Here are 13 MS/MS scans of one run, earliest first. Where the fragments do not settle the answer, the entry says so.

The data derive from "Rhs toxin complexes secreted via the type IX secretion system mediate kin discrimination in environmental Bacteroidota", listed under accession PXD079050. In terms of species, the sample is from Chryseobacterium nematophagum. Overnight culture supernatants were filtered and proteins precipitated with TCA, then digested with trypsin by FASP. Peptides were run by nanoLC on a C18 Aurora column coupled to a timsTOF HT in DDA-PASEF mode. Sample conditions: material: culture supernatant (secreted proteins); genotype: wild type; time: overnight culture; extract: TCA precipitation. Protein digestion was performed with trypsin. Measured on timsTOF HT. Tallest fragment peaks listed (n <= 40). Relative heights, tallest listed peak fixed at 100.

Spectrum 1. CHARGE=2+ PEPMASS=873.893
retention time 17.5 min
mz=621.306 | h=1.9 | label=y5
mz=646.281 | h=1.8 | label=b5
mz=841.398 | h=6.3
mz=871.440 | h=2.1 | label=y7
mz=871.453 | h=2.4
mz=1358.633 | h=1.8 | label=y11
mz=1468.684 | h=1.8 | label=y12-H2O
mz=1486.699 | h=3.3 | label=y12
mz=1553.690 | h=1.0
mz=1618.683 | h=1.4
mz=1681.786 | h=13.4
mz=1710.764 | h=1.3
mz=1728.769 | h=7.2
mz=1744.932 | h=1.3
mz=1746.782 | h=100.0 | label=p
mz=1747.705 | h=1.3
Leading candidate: MQ[+0.9840]QKEDDHLAQM[+15.9949]QK
Certainty: 0.80

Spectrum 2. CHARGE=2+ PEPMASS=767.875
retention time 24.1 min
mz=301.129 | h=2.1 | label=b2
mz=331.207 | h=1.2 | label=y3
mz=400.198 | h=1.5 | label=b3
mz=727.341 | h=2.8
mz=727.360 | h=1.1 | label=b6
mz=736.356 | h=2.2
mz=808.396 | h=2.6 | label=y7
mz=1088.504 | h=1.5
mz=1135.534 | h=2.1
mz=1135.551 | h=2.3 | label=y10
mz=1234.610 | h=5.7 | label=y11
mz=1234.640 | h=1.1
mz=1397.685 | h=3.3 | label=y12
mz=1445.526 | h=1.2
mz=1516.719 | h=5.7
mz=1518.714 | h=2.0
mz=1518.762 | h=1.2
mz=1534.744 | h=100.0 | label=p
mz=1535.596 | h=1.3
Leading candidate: HYVNNVAYQN[+0.9840]GVR
Certainty: 0.70
Next best: HYVNNVAYQ[+0.9840]NGVR, 0.15

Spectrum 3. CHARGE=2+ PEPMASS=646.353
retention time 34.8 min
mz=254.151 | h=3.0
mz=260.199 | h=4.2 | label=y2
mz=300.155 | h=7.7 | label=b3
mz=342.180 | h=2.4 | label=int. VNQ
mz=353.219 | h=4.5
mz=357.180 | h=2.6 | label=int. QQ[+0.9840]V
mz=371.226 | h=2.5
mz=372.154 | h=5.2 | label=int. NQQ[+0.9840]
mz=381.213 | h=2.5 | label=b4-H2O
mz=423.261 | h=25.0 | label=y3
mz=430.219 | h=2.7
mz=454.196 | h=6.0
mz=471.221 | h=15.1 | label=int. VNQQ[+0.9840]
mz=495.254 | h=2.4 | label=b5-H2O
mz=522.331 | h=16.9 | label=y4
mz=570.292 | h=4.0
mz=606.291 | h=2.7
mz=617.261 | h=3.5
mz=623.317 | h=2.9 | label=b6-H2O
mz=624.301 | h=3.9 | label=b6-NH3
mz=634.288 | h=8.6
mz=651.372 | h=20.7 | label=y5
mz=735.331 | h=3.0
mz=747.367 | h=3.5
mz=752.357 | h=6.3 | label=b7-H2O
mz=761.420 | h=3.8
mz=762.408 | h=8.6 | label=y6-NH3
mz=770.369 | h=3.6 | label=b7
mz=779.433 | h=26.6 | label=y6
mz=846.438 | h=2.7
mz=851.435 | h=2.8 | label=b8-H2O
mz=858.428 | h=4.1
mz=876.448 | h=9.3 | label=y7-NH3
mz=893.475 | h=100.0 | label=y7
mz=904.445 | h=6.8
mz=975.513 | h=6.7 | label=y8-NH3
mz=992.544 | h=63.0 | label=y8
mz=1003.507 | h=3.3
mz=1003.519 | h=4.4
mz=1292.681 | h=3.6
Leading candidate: EGIVNQQ[+0.9840]VYLK
Certainty: 0.99
Modified residues: deamidation on Q7 | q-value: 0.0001 | Protein's organism: Chryseobacterium nematophagum | Stretches of unproven order: E1-I3, L10-K11

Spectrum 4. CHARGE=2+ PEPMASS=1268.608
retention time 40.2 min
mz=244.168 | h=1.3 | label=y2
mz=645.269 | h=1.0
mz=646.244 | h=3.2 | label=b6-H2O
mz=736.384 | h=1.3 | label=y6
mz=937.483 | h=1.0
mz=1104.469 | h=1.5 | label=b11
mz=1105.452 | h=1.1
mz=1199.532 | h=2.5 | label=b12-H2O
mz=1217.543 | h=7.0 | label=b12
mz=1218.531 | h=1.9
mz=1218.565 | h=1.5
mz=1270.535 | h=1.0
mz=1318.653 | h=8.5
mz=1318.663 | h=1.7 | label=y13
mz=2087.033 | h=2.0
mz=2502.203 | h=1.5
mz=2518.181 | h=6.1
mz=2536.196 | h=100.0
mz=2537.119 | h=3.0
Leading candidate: TC[+57.0215]SVN[+0.9840]TPTGNAIPTANAGADYTIPK with an M+1 precursor
Certainty: 0.55

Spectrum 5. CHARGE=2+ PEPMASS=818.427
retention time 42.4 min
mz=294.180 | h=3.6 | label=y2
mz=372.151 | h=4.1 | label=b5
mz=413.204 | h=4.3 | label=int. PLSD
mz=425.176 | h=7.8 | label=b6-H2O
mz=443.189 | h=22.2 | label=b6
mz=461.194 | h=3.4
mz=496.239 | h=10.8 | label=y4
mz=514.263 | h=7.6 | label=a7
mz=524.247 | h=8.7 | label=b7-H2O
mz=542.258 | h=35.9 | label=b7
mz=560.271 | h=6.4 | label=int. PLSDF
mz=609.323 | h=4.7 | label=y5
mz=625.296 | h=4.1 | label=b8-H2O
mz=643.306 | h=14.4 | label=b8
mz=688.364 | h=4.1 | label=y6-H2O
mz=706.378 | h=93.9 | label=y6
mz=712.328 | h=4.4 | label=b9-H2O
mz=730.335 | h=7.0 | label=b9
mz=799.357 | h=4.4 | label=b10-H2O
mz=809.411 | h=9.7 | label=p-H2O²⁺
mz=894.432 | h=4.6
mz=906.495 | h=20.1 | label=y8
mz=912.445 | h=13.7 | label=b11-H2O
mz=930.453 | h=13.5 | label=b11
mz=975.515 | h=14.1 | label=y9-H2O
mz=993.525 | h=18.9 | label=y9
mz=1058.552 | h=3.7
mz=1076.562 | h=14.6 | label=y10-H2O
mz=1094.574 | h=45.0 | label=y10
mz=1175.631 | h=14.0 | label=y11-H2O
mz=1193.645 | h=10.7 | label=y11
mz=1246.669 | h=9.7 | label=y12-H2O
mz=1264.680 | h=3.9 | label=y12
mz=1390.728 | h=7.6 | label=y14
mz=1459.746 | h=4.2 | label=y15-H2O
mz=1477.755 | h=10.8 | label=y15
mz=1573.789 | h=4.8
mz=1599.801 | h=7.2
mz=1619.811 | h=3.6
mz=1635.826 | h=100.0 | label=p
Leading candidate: GTSGS[-18.0106]AVTSSIPLSDFK
Certainty: 0.65
Next best: GTS[-18.0106]GSAVTSSIPLSDFK, 0.15; GTSGSAVT[-18.0106]SSIPLSDFK, 0.05

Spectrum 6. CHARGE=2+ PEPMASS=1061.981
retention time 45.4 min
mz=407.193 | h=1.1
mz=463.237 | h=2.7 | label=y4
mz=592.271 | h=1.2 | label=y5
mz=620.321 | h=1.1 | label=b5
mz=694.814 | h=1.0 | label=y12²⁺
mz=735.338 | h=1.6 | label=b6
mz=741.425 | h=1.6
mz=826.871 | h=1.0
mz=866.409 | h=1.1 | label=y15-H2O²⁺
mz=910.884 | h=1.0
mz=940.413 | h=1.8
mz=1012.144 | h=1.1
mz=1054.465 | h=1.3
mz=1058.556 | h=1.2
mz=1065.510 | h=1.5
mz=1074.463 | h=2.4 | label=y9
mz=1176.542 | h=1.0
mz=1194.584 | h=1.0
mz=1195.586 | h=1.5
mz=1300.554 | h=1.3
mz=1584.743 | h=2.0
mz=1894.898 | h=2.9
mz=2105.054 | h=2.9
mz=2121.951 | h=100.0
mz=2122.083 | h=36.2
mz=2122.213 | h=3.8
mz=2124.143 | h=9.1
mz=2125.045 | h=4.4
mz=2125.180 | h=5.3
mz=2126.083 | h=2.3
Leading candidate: MIQ[+0.9840]VFDGEKGYFDQ[+0.9840]MGQK
Certainty: 0.75

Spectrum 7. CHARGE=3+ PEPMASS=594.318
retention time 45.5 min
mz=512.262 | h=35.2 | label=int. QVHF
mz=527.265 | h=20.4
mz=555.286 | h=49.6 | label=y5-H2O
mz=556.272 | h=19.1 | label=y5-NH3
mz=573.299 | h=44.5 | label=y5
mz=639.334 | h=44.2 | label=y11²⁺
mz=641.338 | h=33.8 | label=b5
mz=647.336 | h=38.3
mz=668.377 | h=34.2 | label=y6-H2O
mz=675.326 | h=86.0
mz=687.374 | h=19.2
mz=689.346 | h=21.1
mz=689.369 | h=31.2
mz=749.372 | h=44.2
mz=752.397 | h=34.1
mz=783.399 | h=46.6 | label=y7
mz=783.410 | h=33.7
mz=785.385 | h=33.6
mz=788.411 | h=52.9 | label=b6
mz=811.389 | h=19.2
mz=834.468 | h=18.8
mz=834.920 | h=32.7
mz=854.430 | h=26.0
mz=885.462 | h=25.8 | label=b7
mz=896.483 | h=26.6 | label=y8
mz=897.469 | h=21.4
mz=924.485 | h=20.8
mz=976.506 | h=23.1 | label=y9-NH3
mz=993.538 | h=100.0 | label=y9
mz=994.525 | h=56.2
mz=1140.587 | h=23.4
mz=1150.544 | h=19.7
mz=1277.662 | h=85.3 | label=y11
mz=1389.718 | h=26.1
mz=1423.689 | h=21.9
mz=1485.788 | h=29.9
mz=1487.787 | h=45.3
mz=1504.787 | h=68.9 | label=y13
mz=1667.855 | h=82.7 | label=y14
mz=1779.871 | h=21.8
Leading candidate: IYQVHFPID[-18.0106]ISNQPK
Certainty: 0.55
Next best: IYQVHFPIDIS[-18.0106]NQPK, 0.20

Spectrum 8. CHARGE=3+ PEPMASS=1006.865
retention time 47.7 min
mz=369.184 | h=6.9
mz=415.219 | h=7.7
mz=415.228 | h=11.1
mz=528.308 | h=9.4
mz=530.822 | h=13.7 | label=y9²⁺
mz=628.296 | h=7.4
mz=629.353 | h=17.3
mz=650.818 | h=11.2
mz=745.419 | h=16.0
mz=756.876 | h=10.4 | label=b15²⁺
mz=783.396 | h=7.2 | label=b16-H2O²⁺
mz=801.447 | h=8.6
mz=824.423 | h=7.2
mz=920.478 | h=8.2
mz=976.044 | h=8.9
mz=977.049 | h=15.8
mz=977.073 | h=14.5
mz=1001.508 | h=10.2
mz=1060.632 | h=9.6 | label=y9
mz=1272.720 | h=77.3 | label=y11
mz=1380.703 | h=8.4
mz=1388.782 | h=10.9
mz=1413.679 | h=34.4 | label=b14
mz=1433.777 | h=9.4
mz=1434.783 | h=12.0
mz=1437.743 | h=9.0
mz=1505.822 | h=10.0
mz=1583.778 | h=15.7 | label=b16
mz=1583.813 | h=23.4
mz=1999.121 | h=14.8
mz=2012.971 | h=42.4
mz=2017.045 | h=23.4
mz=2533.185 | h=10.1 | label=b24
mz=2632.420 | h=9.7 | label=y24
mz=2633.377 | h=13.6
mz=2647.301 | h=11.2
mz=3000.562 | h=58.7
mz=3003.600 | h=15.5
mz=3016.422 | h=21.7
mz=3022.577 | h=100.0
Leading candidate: ELGSPSQKSDDGVLVAYPN[+0.9840]PAKDYLIIK
Certainty: 0.45
Next best: ELGSPSQKSDDGVLVAYPNPAKDYLIIK with an M+1 precursor, 0.40

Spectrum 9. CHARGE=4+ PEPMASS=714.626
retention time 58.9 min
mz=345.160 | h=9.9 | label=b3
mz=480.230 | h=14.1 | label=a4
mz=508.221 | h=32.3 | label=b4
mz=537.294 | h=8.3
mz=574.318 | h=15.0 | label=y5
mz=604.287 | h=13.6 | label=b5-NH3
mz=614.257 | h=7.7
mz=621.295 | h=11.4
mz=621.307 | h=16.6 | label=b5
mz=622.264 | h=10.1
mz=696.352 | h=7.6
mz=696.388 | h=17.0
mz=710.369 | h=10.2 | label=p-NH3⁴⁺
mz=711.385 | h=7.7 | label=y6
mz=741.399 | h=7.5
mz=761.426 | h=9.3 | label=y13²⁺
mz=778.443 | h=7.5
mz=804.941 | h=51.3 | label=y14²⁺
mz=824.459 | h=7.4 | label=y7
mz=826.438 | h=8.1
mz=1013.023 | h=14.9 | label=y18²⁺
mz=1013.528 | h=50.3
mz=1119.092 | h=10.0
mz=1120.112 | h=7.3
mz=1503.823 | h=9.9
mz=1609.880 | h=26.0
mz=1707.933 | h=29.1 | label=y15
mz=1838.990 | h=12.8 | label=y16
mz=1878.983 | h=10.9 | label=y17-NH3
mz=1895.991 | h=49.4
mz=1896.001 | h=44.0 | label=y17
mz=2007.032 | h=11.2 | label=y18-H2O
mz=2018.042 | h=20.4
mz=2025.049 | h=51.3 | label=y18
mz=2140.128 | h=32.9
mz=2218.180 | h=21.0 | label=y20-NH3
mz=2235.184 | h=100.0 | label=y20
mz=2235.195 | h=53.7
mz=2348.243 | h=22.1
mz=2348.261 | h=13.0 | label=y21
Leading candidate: MVNYIPIEGMVSQ[+0.9840]NVLNKIHNIQ[+0.9840]AK
Certainty: 0.20
Next best: MVNYIPIEGMVSQN[+0.9840]VLNKIHNIQ[+0.9840]AK, 0.20; MVNYIPIEGMVSQ[+0.9840]NVLNKIHN[+0.9840]IQAK, 0.15; MVNYIPIEGMVSQN[+0.9840]VLNKIHN[+0.9840]IQAK, 0.15

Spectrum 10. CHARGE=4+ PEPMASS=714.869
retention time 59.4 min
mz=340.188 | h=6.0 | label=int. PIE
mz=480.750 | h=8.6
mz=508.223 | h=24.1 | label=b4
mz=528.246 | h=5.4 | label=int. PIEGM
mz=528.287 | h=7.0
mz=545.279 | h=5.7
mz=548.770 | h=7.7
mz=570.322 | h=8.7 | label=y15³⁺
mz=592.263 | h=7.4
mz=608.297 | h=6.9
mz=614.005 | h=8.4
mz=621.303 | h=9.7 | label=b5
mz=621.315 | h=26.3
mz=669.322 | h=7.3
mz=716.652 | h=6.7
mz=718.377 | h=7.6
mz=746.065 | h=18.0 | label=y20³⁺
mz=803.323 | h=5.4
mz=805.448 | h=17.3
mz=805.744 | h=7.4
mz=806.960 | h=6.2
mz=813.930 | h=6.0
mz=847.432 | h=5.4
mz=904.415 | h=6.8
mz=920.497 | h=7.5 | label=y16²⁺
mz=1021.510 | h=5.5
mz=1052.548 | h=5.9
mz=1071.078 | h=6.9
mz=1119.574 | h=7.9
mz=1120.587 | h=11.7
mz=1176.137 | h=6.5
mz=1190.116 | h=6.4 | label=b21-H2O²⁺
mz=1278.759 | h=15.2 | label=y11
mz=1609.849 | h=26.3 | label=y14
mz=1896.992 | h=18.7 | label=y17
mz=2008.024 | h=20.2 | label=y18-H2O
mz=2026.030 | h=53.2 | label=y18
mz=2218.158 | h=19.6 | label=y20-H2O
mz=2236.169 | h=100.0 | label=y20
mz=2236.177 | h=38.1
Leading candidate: MVNYIPIEGMVSQ[+0.9840]N[+0.9840]VLNKIHNIEAK
Certainty: 0.60
Next best: MVNYIPIEGMVSQ[+0.9840]NVLNKIHN[+0.9840]IEAK, 0.05; MVNYIPIEGMVSQ[+0.9840]NVLN[+0.9840]KIHNIEAK, 0.05; MVNYIPIEGMVSQN[+0.9840]VLNKIHN[+0.9840]IEAK, 0.05

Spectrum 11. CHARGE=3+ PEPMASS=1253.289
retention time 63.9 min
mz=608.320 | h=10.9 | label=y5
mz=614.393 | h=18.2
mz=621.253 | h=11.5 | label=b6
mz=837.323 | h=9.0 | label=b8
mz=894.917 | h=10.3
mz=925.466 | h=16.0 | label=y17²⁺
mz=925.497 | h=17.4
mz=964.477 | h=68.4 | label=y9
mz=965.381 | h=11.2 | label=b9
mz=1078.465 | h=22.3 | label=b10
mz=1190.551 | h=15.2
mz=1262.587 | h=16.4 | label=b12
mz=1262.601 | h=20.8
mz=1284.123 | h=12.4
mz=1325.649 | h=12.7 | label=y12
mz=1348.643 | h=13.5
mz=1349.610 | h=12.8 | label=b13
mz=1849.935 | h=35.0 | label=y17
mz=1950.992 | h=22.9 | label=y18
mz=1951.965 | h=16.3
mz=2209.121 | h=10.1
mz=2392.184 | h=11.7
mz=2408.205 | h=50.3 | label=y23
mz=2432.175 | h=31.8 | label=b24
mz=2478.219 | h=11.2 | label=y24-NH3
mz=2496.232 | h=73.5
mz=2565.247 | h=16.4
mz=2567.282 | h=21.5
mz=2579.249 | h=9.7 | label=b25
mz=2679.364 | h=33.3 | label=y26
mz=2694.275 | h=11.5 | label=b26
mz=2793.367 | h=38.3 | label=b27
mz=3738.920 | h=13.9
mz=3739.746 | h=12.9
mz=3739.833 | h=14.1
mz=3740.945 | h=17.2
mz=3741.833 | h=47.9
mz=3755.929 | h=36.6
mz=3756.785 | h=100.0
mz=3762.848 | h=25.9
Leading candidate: N[+0.9840]GTFEASEQILASPTSTATPVTNLFDVPSTAYNGVR with an M+1 precursor
Certainty: 0.90
Modified residues: deamidation on N1 | Stretches of unproven order: N1-A6, S7-E8, L11-A12, P14-A18, P20-L24, P28-A31, Y32-R36

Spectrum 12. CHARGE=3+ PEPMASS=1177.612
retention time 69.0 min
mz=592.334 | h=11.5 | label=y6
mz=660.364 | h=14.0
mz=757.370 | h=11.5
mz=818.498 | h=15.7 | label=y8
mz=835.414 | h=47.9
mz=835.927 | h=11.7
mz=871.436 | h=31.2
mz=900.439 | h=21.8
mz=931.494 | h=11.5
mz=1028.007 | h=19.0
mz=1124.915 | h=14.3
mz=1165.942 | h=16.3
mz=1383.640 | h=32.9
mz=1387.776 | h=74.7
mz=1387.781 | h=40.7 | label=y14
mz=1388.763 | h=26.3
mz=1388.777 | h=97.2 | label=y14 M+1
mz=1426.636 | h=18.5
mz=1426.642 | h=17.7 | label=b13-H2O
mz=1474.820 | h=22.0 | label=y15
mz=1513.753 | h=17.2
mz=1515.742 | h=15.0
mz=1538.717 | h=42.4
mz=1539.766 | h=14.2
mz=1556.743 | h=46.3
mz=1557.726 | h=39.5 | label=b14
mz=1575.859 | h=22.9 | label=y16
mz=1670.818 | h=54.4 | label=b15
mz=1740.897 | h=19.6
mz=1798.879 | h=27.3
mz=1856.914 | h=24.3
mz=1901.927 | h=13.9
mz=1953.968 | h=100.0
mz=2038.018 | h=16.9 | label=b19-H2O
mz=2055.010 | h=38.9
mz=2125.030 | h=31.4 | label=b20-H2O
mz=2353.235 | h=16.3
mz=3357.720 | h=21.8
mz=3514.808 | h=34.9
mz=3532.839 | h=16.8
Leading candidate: GVPPC[+57.0215]NNSQLQ[+0.9840]FTLLANVTSPTVNSAILSATSVK with an M+1 precursor
Certainty: 0.15
Next best: GVPPC[+57.0215]NNSQ[+0.9840]LQFTLLAN[+0.9840]VTSPTVNSAILSATSVK, 0.10; GVPPC[+57.0215]NNSQLQ[+0.9840]FTLLAN[+0.9840]VTSPTVNSAILSATSVK, 0.10; GVPPC[+57.0215]N[+0.9840]NSQLQFTLLAN[+0.9840]VTSPTVNSAILSATSVK, 0.10

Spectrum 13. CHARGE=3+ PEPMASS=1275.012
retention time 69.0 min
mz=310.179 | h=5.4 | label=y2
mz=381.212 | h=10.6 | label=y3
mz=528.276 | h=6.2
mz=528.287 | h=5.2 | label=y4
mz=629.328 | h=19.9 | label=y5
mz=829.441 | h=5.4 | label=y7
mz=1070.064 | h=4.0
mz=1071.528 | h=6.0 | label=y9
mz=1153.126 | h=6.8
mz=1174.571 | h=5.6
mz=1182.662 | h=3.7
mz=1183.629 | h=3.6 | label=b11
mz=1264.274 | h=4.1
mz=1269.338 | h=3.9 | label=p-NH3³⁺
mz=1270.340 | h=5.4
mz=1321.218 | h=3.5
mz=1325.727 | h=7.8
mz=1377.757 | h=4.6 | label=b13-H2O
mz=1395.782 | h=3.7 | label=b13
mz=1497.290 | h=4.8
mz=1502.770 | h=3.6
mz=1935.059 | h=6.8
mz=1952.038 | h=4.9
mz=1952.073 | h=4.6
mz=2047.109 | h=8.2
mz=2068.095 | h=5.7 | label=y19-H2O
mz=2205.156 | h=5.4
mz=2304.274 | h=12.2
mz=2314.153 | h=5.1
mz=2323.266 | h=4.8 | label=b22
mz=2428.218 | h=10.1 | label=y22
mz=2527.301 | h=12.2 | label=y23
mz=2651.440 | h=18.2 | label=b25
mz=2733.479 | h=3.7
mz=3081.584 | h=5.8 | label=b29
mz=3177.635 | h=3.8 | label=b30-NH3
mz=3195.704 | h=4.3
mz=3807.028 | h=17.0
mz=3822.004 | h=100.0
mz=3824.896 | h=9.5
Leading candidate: TIGNITLQ[+0.9840]QNVIVLNDQSIASVSQITNQSLTFAYK
Certainty: 0.25
Next best: TIGNITLQQ[+0.9840]NVIVLNDQSIASVSQITNQSLTFAYK, 0.20; TIGNITLQQN[+0.9840]VIVLNDQSIASVSQITNQSLTFAYK, 0.15; TIGN[+0.9840]ITLQQNVIVLNDQSIASVSQITNQSLTFAYK, 0.15